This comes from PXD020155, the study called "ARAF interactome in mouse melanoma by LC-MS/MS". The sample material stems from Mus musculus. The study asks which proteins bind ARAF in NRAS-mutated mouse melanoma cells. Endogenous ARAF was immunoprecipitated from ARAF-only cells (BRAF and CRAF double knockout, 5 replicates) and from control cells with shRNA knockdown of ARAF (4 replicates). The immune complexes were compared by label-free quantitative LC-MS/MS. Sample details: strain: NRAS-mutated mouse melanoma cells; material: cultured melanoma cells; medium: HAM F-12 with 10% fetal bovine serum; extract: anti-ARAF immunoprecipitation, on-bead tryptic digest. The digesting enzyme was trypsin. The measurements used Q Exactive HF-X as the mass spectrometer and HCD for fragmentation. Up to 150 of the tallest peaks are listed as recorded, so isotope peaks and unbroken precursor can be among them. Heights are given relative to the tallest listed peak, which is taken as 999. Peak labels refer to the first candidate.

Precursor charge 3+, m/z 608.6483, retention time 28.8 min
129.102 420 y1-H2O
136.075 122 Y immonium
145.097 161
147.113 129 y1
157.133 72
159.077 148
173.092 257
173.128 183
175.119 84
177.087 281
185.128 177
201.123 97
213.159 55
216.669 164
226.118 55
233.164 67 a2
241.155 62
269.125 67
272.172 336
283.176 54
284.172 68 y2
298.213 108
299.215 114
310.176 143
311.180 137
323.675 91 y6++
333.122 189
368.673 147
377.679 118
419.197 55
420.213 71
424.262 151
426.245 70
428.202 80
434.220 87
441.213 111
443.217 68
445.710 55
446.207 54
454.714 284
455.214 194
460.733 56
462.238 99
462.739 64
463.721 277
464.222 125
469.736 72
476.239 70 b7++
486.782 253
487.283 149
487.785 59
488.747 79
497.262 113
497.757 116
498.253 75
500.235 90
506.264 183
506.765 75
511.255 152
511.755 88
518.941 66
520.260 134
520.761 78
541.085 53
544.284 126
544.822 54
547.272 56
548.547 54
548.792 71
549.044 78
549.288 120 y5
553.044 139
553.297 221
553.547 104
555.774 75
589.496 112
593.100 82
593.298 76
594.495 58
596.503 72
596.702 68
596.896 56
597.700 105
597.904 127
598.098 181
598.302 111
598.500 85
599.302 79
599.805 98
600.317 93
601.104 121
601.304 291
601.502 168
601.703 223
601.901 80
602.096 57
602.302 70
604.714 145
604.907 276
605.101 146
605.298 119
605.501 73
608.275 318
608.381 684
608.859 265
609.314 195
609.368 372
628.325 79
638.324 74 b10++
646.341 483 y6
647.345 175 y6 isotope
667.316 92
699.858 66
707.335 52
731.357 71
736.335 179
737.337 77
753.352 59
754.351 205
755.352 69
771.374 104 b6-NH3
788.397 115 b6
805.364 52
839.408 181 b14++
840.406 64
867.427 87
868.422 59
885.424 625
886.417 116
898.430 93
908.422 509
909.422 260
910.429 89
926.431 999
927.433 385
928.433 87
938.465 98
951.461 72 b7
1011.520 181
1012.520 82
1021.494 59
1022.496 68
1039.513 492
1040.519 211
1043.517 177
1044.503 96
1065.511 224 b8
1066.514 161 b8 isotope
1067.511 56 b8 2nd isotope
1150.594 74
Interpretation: FLERQNYNIPAGHHK (fairly high, 90%)
Elemental formula: C82H122N26O22
Monoisotopic mass: 1822.9227 Da
Species: Mus musculus